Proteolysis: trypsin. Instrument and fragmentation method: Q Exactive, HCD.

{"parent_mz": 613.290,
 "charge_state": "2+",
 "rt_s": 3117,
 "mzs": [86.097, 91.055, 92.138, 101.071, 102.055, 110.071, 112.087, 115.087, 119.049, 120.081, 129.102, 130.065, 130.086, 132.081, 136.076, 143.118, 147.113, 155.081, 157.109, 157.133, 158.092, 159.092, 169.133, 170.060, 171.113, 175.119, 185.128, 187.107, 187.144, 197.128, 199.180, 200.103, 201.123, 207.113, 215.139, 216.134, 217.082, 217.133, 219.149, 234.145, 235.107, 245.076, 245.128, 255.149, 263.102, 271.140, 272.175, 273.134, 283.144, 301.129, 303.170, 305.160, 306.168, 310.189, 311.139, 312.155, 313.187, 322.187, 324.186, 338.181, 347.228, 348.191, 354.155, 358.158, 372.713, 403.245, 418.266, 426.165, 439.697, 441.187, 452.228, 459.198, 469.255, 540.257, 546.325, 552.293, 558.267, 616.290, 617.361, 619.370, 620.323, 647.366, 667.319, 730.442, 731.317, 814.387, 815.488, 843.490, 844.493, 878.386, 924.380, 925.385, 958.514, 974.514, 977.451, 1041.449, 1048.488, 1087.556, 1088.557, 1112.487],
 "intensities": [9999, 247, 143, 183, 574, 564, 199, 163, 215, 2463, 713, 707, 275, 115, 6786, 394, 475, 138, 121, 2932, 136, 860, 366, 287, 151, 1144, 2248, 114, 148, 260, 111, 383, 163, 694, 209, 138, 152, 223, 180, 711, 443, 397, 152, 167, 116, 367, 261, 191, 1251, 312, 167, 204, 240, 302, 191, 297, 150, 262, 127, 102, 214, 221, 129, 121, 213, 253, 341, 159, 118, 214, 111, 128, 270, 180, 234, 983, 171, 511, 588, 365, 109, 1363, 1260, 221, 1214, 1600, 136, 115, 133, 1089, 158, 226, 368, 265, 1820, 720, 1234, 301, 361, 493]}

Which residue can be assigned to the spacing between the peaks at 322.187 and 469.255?
The gap amounts to 147.068; the matching residue is phenylalanine (F) at residue mass 147.068.

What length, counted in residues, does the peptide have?
9 residues.

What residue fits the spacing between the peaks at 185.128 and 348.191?
gap=163.063; residue=tyrosine (Y); residue mass=163.063

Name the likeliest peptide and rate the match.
{"IAYFDM[Oxidation]FFR": "near certain, 99%"}

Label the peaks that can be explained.
175.119 -> y1 | 322.187 -> y2 | 469.255 -> y3 | 616.290 -> y4 | 731.317 -> y5 | 878.386 -> y6 | 439.697 -> y6++ | 1041.449 -> y7 | 1112.487 -> y8 | 185.128 -> b2 | 348.191 -> b3 | 157.109 -> y1-H2O | 158.092 -> y1-NH3 | 305.160 -> y2-NH3 | 452.228 -> y3-NH3 | 552.293 -> y4-CH4SO | 667.319 -> y5-CH4SO | 814.387 -> y6-CH4SO | 977.451 -> y7-CH4SO | 1048.488 -> y8-CH4SO | 157.133 -> a2 | 207.113 -> int(AY-CO) | 235.107 -> int(AY) | 263.102 -> int(FD) | 283.144 -> int(YF-CO) | 311.139 -> int(YF) | 426.165 -> int(YFD) | 86.097 -> immonium L/I | 112.087 -> immonium R-NH3 | 120.081 -> immonium F | 136.076 -> immonium Y

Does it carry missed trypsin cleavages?
None were missed.